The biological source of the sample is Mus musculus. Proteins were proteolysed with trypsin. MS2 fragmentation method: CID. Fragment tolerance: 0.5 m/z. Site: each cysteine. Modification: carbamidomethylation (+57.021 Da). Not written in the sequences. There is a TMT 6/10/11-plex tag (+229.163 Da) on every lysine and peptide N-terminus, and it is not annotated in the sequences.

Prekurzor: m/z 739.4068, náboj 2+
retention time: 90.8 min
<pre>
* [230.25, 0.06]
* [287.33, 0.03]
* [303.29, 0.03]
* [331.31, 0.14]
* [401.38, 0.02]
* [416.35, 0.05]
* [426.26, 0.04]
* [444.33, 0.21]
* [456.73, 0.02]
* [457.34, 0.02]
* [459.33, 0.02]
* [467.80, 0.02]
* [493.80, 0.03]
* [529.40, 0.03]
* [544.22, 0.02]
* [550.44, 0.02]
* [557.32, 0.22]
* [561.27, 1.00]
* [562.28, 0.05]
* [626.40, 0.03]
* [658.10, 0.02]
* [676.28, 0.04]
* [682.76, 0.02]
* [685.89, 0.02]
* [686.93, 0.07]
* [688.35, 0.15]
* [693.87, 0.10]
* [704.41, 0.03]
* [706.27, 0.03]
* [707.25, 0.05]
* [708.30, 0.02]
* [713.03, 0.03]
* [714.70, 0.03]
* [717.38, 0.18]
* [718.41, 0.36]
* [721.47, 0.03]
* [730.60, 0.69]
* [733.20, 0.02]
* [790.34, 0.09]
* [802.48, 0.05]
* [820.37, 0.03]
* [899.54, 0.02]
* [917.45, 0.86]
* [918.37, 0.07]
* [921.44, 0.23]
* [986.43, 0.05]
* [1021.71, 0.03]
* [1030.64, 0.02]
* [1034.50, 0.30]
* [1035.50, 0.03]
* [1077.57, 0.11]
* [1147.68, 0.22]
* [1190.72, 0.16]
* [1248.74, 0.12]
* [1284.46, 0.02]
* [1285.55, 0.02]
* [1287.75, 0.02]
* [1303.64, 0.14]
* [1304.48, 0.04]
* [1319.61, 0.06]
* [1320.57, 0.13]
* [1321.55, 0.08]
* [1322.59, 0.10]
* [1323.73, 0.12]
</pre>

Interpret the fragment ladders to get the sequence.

Converting the precursor at m/z 739.4068 (2+) to neutral mass gives 1476.799 Da.

y ladder as read from the C-terminus, with water plus a proton (19.018) as the base:
y 401.38: +382.36 = an unresolved gap
y 561.27: +159.89 = C(+57.02)
y 676.28: +115.01 = D
y 790.34: +114.06 = N
y 921.44: +131.10 = M
y 1034.50: +113.06 = L/I
y 1147.68: +113.18 = L/I
Beyond the last y ion, up to the whole peptide (MH+): 330.13 = T with the terminal +229.16

b series (read from the N-terminus; start 1.007, a proton):
b1 331.31: +330.30 = T with the terminal +229.16
b2 444.33: +113.02 = L/I
b3 557.32: +112.99 = L/I
b4 688.35: +131.03 = M
b5 802.48: +114.13 = N
b6 917.45: +114.97 = D
b7 1077.57: +160.12 = C(+57.02)
b8 1190.72: +113.15 = L/I
b9 1303.64: +112.92 = L/I
The gap from the last b ion to the whole peptide (MH+, less water) is 156.16, which corresponds to R

The spectrum matches TIIMNDCIIR, whose calculated mass is 1476.800 Da. Note that the steps do not separate L from I.

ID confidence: secure
Assigned peaks: 401.38 [y3] | 561.27 [y4] | 676.28 [y5] | 790.34 [y6] | 921.44 [y7] | 1034.50 [y8] | 1147.68 [y9] | 331.31 [b1] | 444.33 [b2] | 557.32 [b3] | 688.35 [b4] | 802.48 [b5] | 917.45 [b6] | 1077.57 [b7] | 1190.72 [b8] | 1303.64 [b9] | 544.22 [y4-NH3] | 426.26 [b2-H2O] | 899.54 [b6-H2O] | 303.29 [a1] | 416.35 [a2] | 529.40 [a3] | 730.60 [p-H2O^2] | 562.28 [y4 M+1] | 918.37 [b6 M+1] | 1035.50 [y8 M+1] | 1304.48 [b9 M+1]